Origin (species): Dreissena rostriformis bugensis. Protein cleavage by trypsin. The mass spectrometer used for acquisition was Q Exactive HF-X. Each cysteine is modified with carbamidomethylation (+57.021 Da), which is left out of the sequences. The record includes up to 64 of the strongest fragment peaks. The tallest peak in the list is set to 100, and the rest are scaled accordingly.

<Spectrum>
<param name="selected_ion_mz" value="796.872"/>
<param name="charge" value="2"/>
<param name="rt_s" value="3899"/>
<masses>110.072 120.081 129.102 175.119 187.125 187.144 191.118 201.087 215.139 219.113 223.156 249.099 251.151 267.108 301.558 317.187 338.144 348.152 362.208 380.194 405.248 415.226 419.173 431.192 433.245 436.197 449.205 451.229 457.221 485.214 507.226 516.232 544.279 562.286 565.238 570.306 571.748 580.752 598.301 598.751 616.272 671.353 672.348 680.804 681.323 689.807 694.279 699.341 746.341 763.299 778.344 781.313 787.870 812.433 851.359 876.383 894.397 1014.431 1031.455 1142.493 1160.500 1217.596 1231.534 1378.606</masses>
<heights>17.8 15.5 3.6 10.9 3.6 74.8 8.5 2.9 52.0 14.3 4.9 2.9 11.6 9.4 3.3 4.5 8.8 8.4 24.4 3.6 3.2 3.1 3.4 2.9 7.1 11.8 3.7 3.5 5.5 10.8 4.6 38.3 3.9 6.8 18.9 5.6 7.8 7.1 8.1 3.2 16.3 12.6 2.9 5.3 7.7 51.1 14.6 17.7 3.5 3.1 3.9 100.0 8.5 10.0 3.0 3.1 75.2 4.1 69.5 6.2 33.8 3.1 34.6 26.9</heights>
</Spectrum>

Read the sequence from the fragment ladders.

The precursor at m/z 796.872 with charge 2+ has a neutral mass of 1591.729 Da.

y series, C-terminal end first, starting from the mass of water plus a proton (19.018):
y1 175.119: +156.101 = R
y3 436.197: +261.078 = perhaps C(+57.02) + T, or M(+15.99) + N (order unknown)
y4 565.238: +129.041 = E
y5 694.279: +129.041 = E
y6 781.313: +87.034 = S
y7 894.397: +113.084 = L/I
y8 1031.455: +137.058 = H
y9 1160.500: +129.045 = E
y10 1231.534: +71.034 = A
y11 1378.606: +147.072 = F
Interval from the last y ion to the full peptide (MH+): 214.13 = perhaps L/I + T (order unknown)

b ladder from the N-terminus, baseline proton = 1.007:
b2 215.139: +214.132 = perhaps L/I + T (order unknown)
b3 362.208: +147.069 = F
b4 433.245: +71.037 = A
b5 562.286: +129.041 = E
b6 699.341: +137.055 = H
b7 812.433: +113.092 = L/I

That gives <214.132>FAEHLSEE<261.078>R; these steps do not settle the rest. L stands for leucine or isoleucine, which have the same mass.

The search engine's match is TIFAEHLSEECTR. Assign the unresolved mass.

- TI: calculated 214.132, observed 214.132
- C[+57.0215]T: calculated 261.078, observed 261.078
The whole peptide comes to 1591.730 Da, against 1591.729 measured.

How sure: 99%
Interpreted peaks: imm(H) (110.072) | imm(F) (120.081) | y1 (175.119) | a2 (187.144) | internal FA-CO (191.118) | internal AE (201.087) | b2 (215.139) | internal FA (219.113) | internal HL-CO (223.156) | internal EH-H2O (249.099) | internal HL (251.151) | internal EH (267.108) | internal AEH (338.144) | internal FAE (348.152) | b3 (362.208) | internal EHL (380.194) | a4 (405.248) | y3-NH3 (419.173) | b4 (433.245) | y3 (436.197) | internal AEHL (451.229) | internal FAEH (485.214) | y8-H2O++ (507.226) | y8++ (516.232) | b5-H2O (544.279) | b5 (562.286) | y4 (565.238) | y9-H2O++ (571.748) | y9++ (580.752) | y10++ (616.272) | a6 (671.353) | y11-H2O++ (680.804) | y11++ (689.807) | y5 (694.279) | b6 (699.341) | y12++ (746.341) | y6-H2O (763.299) | y6 (781.313) | precursor-H2O++ (787.870) | b7 (812.433) | y7-H2O (876.383) | y7 (894.397) | y8-NH3 (1014.431) | y8 (1031.455) | y9-H2O (1142.493) | y9 (1160.500) | y10 (1231.534) | y11 (1378.606)